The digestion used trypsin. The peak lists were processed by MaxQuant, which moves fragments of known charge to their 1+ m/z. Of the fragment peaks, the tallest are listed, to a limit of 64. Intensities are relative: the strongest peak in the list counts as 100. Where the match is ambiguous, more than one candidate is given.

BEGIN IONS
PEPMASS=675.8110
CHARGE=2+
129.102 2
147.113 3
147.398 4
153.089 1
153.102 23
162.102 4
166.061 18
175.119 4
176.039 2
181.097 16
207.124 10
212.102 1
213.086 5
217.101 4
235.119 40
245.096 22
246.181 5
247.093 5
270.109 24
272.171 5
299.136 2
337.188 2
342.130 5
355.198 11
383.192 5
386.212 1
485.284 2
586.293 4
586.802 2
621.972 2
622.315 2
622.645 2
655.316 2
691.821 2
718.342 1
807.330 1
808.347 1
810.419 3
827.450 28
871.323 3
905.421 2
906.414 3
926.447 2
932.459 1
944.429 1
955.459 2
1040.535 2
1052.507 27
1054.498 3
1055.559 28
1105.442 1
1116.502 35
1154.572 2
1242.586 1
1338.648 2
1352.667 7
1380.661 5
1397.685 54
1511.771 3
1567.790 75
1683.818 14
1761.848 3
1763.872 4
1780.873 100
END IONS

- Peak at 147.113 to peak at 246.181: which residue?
  The gap amounts to 99.068; the matching residue is valine (V) at residue mass 99.068.

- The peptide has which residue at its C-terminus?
  Lysine, K.

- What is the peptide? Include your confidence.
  {"PHPNSYFM(+15.99)DVK": "confident, 99%"}

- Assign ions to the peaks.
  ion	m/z
y1-H2O	129.102
y1	147.113
a2	207.124
b2	235.119
y2	246.181
y5	655.316
y8-CH4SO	955.459
y9-CH4SO	1052.507
b9	1105.442
y9	1116.502

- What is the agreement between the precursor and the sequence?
  The calculated value is m/z 675.8110, and the resulting error is 0.0 ppm.

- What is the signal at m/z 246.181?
  m/z: 246.181 | Ion: y2 | Description: the last 2 residues (VK), charge 1+

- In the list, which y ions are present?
  y1, y2, y5 and y9.